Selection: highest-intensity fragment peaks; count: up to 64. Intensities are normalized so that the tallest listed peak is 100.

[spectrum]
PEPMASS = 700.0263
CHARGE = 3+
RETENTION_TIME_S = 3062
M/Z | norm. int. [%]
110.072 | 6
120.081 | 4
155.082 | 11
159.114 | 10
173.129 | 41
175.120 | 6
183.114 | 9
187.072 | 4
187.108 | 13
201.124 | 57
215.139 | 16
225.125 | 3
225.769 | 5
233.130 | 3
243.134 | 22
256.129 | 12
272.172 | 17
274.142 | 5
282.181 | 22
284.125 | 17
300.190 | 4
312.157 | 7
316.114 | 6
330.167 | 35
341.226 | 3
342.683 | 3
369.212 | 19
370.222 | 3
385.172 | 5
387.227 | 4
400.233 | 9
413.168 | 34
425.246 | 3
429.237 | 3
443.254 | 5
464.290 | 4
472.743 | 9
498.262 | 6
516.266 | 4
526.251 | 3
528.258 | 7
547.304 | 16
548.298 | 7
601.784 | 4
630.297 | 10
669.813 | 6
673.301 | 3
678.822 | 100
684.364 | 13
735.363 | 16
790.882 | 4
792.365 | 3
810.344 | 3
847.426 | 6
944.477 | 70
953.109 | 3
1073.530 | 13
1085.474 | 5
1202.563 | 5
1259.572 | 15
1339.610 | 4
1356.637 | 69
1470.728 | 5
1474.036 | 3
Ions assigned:
175.12  y1 +R
272.17  y2 +P
400.23  y3 +Q
547.30  y4 +F
684.36  y5 +H
342.68  y5^2
847.43  y6 +Y
944.48  y7 +P
472.74  y7^2
1073.53  y8 +E
1202.56  y9 +E
601.78  y9^2
1259.57  y10 +G
630.30  y10^2
1356.64  y11 +P
678.82  y11^2
735.36  y12^2 +L
201.12  b2 +LS
300.19  b3 +V
387.23  b4 +S
528.26  y8-18^2
1339.61  y11-17
669.81  y11-18^2
790.88  y13-18^2
183.11  b2-18
282.18  b3-18
369.21  b4-18
173.13  a2
155.08  internal PG
159.11  internal SV-28
187.07  internal GE
187.11  internal SV
215.14  internal IE-28
225.13  internal IE-18
243.13  internal IE
256.13  internal SVS-18
274.14  internal SVS
284.13  internal PGE
312.16  internal SIE-18
316.11  internal GEE
330.17  internal SIE
413.17  internal PGEE
429.24  internal VSIE
443.25  internal SIEL
110.07  imm. H
120.08  imm. F
Putative peptide: LSVSIELPGEEPYHFQPR
Match probability: 99%
Mods: none
Elemental formula: C96H144N24O29
Theoretical neutral mass: 2097.0531 Da
Error: +1.9 ppm
Peptide ends: one end was not made by the enzyme

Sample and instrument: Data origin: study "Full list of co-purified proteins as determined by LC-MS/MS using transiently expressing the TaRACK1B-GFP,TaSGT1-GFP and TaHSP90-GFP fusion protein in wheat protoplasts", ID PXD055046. The sample comes from Triticum aestivum. Conditions of this sample: material: protoplasts; genotype: transient expression of TaSGT1-GFP; treatment: bait TaSGT1-GFP; time: 16 h after transfection; extract: immunoprecipitation eluate. Protein digestion was performed with trypsin. Peptide fragmentation: HCD.